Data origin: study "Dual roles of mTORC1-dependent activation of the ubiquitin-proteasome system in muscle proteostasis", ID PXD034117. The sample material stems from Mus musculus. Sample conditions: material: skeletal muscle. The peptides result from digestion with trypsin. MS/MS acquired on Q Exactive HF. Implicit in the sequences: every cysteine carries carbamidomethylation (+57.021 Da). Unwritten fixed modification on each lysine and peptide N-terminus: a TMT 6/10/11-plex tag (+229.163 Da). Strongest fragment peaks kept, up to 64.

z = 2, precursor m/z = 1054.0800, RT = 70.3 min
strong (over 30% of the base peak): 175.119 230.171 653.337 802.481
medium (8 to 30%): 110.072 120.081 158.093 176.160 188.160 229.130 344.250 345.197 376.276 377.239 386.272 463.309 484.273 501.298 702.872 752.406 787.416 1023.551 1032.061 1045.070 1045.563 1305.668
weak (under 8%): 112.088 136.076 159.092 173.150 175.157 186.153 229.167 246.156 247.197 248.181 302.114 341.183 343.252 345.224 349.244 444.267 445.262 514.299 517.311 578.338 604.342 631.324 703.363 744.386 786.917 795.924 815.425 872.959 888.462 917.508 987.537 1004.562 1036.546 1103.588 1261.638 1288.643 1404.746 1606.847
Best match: RDTTTTVWDVVSATVAR 99%
Modifications: only the fixed ones; Monoisotopic mass: 2106.1272 Da; Source protein: Titin (Ttn, A2ASS6); Position in protein: 25152-25168; Stretches of unproven order: T3-V7, A13-T14
Peak labels: y1 = 175.119; y2 = 246.156; y3 = 345.224; y5 = 517.311; y6 = 604.342; y8 = 802.481; y9 = 917.508; y10 = 1103.588; y15 = 1606.847; b1 = 386.272; b2 = 501.298; b7 = 1004.562; b9 = 1305.668; b9 2+ = 653.337; b10 = 1404.746; b10 2+ = 702.872; b11 2+ = 752.406; b12 2+ = 795.924; y1-NH3 = 158.093; y2-NH3 = 229.130; b2-NH3 = 484.273; b5-NH3 = 787.416; b6-NH3 = 888.462; b7-NH3 = 987.537; b9-NH3 = 1288.643; b12-H2O 2+ = 786.917; b14-H2O 2+ = 872.959; precursor-H2O 2+ = 1045.070; precursor-NH3 2+ = 1045.563; internal WD = 302.114; R-NH3 immonium = 112.088; W immonium = 159.092; intact tag = 230.171